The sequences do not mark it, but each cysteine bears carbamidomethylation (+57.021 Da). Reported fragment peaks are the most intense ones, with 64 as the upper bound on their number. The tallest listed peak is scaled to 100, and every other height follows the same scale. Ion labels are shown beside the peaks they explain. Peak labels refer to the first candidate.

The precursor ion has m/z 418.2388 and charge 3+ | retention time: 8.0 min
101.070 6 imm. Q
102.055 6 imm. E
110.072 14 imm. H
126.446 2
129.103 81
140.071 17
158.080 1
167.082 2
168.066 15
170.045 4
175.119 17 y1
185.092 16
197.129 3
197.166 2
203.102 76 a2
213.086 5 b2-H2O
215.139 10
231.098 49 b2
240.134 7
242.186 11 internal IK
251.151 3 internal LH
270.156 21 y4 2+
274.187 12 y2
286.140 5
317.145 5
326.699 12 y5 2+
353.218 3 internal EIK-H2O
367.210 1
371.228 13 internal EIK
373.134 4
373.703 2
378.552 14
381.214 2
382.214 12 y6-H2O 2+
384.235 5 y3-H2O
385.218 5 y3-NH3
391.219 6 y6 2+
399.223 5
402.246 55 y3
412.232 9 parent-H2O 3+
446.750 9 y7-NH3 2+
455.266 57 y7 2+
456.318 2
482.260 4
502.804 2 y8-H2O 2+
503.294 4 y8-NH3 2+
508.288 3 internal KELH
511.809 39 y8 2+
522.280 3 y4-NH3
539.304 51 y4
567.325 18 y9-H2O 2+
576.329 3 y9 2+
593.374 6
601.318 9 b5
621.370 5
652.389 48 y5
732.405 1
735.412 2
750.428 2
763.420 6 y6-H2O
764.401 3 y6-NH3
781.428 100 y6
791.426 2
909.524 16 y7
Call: TEIKELHQVR
ID confidence: near certain
Molecular formula: C54H93N17O17 | Monoisotopic mass: 1251.6935 Da | Precursor error: +0.8 ppm | Intensity explained: 76% | Cleavages seen: 9 of 9 | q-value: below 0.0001 | Source protein: DUF292-domain-containing protein (SMACR_01828, A0A8S9A2Z4) | Protein positions: 110-119 | Taxon: Sordaria macrospora | Residues whose order the peaks leave open: none

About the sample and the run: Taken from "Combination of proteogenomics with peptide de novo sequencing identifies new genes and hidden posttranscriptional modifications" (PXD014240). The sample derives from Sordaria macrospora. Recorded for this sample: strain: R19027 (wild type); genotype: wild type; genome: PRJNA391581; material: mycelium; time: 7 days; medium: BMM liquid medium; method: trypsin digestion, pH 8. Digestion protease: trypsin.